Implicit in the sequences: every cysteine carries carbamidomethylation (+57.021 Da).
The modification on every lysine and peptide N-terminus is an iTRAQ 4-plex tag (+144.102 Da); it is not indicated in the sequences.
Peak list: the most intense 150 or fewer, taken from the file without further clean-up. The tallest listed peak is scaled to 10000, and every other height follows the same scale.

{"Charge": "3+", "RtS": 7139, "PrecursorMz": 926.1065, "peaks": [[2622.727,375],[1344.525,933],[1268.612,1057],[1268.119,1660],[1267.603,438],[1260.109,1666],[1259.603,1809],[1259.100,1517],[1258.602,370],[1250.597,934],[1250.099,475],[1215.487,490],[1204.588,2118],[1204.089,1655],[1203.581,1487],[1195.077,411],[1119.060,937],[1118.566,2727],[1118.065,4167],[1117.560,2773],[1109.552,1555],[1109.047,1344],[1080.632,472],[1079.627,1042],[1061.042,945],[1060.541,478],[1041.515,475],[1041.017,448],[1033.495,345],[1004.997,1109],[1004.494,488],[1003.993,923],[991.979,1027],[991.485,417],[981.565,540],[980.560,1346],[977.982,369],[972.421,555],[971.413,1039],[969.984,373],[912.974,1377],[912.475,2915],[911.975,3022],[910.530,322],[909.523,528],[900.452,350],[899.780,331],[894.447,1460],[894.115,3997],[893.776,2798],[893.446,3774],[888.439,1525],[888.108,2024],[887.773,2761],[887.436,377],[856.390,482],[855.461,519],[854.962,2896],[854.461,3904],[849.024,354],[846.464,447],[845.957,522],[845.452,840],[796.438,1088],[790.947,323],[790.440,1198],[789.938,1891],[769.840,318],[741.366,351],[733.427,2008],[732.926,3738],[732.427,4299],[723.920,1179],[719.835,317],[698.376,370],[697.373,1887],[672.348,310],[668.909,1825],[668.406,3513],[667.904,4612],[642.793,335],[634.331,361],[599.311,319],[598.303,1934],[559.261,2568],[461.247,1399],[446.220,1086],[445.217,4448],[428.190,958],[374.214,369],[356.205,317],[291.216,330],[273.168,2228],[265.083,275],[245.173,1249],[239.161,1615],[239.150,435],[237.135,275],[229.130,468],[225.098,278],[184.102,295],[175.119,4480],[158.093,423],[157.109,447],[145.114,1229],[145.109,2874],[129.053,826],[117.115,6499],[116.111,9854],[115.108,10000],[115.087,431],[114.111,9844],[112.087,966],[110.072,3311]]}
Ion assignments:
175.119,y1
374.214,y4
461.247,y5
598.303,y6
697.373,y7
796.438,y8
909.523,y9
980.560,y10
1079.627,y11
667.904,y13^2
732.427,y14^2
789.938,y15^2
854.461,y16^2
911.975,y17^2
273.168,b1
445.217,b3
559.261,b4
672.348,b5
157.109,y1-18
158.093,y1-17
229.130,y2-17
356.205,y4-18
723.920,y14-17^2
845.452,y16-18^2
1003.993,y19-98^2
1060.541,y20-98^2
1117.560,y21-98^2
1203.581,y23-98^2
428.190,b3-17
741.366,b6-98
856.390,b7-98
971.413,b8-98
1215.487,b10-98
1344.525,b11-98
991.485,b17-98^2
1041.017,b18-98^2
245.173,a1
893.446,parent-98^3
225.098,int(HS)
237.135,int(VH)
110.072,H immonium
112.087,R-17 immonium
145.109,whole tag
114.111,reporter ion
115.108,reporter ion
116.111,reporter ion
117.115,reporter ion
446.220,b3 iso1
599.311,y6 iso1
668.406,y13^2 iso1
668.909,y13^2 iso2
698.376,y7 iso1
732.926,y14^2 iso1
733.427,y14^2 iso2
790.440,y15^2 iso1
790.947,y15^2 iso2
845.957,y16-18^2 iso1
846.464,y16-18^2 iso2
854.962,y16^2 iso1
855.461,y16^2 iso2
893.776,parent-98^3 iso1
894.115,parent-98^3 iso2
894.447,parent-98^3 iso3
910.530,y9 iso1
912.475,y17^2 iso1
912.974,y17^2 iso2
972.421,b8-98 iso1
981.565,y10 iso1
1004.494,y19-98^2 iso1
1004.997,y19-98^2 iso2
1041.515,b18-98^2 iso1
1061.042,y20-98^2 iso1
1080.632,y11 iso1
1118.065,y21-98^2 iso1
1118.566,y21-98^2 iso2
1119.060,y21-98^2 iso3
1204.089,y23-98^2 iso1
1204.588,y23-98^2 iso2
Best match: QGDNIS[+79.9663]DDEDEVRVALVVHSGAAR
Certainty: very strong
Elemental formula: C108[13C]3H183N35[15N]O45P
Calculated mass: 2775.2947 Da
Intensity explained: 83%
Backbone bonds with an ion: 18 of 23
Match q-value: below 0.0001

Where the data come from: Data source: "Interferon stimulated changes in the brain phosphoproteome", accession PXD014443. Origin (species): Mus musculus. Conditions of this sample: material: primary astrocytes; extract: singly phosphorylated peptides; fraction: 2. Proteins were cut into peptides with trypsin. Instrument = Q Exactive.